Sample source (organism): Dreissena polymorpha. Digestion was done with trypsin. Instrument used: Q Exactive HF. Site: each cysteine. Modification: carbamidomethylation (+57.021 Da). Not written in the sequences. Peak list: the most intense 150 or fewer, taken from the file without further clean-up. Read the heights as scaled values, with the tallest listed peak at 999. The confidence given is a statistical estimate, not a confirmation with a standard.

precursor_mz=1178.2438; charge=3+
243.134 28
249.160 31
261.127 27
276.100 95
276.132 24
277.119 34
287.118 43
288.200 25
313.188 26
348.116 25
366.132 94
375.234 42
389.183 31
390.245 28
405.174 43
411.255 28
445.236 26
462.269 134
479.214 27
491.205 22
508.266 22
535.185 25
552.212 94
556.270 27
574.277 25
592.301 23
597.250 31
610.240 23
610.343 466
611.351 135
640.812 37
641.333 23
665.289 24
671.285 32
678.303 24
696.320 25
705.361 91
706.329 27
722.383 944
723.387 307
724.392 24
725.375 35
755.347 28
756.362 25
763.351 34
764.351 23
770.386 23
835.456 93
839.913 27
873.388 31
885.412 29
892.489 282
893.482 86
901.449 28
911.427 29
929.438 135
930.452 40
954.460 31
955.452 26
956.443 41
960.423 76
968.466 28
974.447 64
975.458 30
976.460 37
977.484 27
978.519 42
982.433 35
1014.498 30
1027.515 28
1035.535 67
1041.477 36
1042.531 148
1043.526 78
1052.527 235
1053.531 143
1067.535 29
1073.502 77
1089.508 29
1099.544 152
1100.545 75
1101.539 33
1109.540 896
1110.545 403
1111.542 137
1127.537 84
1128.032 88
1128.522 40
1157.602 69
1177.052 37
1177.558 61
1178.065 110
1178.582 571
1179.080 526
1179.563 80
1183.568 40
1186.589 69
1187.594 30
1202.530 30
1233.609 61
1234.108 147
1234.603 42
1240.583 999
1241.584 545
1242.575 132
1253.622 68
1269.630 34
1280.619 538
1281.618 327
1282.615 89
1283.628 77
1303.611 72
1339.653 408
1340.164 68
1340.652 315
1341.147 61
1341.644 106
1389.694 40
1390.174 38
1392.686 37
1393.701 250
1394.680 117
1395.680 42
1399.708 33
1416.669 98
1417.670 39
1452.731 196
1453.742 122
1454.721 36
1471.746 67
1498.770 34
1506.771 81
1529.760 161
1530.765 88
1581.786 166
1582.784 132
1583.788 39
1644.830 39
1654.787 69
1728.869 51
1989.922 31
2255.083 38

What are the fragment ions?
243.134 int. EL
261.127 int. IM[Oxidation]
276.100 int. M[Oxidation]Q
276.132 int. QF
277.119 int. FE
288.200 y2
375.234 y3
389.183 int. IM[Oxidation]Q
405.174 int. QFE
411.255 b4-H2O
445.236 y4-NH3
462.269 y4
552.212 int. M[Oxidation]QFE
705.361 y6-NH3
722.383 y6
723.387 y6 M+1
724.392 y6 M+2
835.456 y7
892.489 y8
901.449 a8
911.427 b8-H2O
929.438 b8
976.460 b17++
978.519 b9-CH4SO
1042.531 b9
1043.526 b9 M+1
1052.527 y9
1053.531 y9 M+1
1099.544 b10
1100.545 b10 M+1
1109.540 y10
1110.545 y10 M+1
1111.542 y10 M+2
1240.583 y11
1241.584 y11 M+1
1253.622 b12
1339.653 y12
1340.652 y12 M+1
1341.644 y12 M+2
1416.669 b13
1417.670 b13 M+1
1452.731 y13
1453.742 y13 M+1
1529.760 b14
1530.765 b14 M+1
1581.786 y14
1582.784 y14 M+1
1583.788 y14 M+2
1728.869 y15

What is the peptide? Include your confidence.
{"LLTTESM[Oxidation]HIGPGYIM[Oxidation]QFELVMGCGLPYSSLR": "firm, 99%"}

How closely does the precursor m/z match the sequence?
Computed m/z 1178.2376, giving +5.2 ppm error.

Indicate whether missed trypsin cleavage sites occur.
There are none.